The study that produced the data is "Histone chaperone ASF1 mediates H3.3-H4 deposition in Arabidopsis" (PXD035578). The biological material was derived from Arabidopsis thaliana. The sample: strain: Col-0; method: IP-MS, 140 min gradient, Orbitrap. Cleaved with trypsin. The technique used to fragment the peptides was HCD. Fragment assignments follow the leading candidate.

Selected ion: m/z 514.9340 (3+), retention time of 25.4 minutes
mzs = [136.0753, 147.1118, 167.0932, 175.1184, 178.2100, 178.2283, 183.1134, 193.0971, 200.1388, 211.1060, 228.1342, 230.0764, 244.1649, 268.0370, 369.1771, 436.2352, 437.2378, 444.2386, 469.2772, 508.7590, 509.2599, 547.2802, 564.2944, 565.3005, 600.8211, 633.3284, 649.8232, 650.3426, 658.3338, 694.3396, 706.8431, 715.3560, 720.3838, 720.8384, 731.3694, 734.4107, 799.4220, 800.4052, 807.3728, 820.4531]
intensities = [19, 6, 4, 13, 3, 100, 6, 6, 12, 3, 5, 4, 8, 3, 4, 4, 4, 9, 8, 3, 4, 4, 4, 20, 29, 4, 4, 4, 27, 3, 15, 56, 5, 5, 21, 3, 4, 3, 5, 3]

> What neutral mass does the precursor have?
1541.780 Da, i.e. (m/z − 1.00728) × 3.

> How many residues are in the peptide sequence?
A total of 14 residues.

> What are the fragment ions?
175.1184: y1, 547.2802: y5, 731.3694: y7, 444.2386: y8²⁺, 508.7590: y9²⁺, 565.3005: y10²⁺, 600.8211: y11²⁺, 658.3338: y12²⁺, 715.3560: y13²⁺, 228.1342: b2, 649.8232: y12-NH3²⁺, 706.8431: y13-NH3²⁺, 211.1060: b2-NH3, 200.1388: a2, 509.2599: precursor-NH3³⁺, 230.0764: internal ND, 369.1771: internal PSPS

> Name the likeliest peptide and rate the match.
INDALERPSPSTSR (99%)

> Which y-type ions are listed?
y1, y5, y7, y8, y9, y10, y11, y12 and y13.

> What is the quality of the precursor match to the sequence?
With a calculated m/z of 514.9339, the error comes to +0.3 ppm.

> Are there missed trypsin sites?
Zero.

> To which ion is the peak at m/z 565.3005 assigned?
Identity of m/z 565.3005: y10²⁺ - the last 10 residues (LERPSPSTSR), charge 2+.